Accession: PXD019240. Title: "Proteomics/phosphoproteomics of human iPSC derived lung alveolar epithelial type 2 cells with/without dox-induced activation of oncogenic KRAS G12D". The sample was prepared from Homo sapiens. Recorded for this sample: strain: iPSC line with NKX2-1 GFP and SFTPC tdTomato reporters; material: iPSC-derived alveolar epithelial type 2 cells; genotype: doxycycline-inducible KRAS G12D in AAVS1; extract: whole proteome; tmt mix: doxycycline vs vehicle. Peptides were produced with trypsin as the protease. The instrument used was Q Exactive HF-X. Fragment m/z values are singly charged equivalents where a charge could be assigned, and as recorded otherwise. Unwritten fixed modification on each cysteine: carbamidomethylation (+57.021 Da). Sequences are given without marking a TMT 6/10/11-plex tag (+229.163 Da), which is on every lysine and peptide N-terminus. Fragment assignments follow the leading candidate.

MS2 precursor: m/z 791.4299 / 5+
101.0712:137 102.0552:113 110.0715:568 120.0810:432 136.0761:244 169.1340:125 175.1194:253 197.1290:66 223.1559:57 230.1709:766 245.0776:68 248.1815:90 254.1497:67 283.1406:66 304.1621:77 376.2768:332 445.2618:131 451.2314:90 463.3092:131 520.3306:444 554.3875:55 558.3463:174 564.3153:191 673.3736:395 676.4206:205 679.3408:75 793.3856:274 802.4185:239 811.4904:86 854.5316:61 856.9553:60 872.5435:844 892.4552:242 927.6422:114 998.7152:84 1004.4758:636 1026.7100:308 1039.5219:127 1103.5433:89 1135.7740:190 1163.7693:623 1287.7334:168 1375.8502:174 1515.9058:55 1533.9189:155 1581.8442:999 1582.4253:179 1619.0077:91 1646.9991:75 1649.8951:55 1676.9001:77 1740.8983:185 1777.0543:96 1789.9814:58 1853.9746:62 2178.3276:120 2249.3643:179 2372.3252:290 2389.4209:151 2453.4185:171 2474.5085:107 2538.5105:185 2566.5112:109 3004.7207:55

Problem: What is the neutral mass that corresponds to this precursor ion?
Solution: It is 3952.113 Da, since (m/z − 1.00728) × 5 gives that value.

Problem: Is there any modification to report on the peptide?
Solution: Yes, it carries oxidation on M16 and oxidation on M19.

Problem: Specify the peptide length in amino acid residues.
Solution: Its length is 29 residues.

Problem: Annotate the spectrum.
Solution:
y1 +R: 175.12
y2 +E: 304.16
y3 +F: 451.23
y4 +I: 564.32
y5 +D: 679.34
y6 +N: 793.39
y7 +V: 892.46
y8 +F: 1039.52
b4: 927.64
b5 +V: 1026.71
b6 +H: 1163.77
b8 +PD: 1375.85
b10 +TG: 1533.92
b11 +I: 1647.00
b14 +SSK: 2178.33
b15 +A: 2249.36
b17 +M[Oxidation]G: 2453.42
b18 +I: 2566.51
b10-H2O: 1515.91
b17-CH4SO: 2389.42
a5: 998.72
a6: 1135.77
a11: 1619.01
a18: 2538.51
immonium Q: 101.07
immonium E: 102.06
immonium H: 110.07
immonium F: 120.08
tag ion: 230.17

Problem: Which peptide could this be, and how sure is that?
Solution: VLKQVHPDTGISSKAM[Oxidation]GIM[Oxidation]NSFVNDIFER
Confidence: almost certain